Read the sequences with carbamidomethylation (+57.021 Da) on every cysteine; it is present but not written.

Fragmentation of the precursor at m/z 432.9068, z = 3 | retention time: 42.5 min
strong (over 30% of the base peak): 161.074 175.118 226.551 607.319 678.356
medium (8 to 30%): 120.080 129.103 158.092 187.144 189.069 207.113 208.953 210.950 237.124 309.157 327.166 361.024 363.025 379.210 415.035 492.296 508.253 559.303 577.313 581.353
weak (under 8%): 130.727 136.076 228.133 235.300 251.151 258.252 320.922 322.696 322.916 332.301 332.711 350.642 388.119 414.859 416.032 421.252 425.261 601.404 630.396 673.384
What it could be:
1. IHPQTIVEGFR (99%)
Modifications: none
Formula: C59H93N17O16
Matched intensity: 32%
Cleavages seen: 6 of 10
Neutral mass: 1295.699 Da
Fragment assignments:
F immonium: 120.080
y1-NH3: 158.092
y1: 175.118
b2: 251.151
internal PQT-H2O: 309.157
internal PQT: 327.166
y3: 379.210
y4: 508.253
b5-H2O: 559.303
b5: 577.313
y5: 607.319

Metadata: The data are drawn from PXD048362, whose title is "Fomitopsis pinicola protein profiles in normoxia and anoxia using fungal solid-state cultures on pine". Organism(s): Fomitopsis pinicola. Proteins were subjected to digestion with trypsin. These spectra were measured on Orbitrap Exploris 480.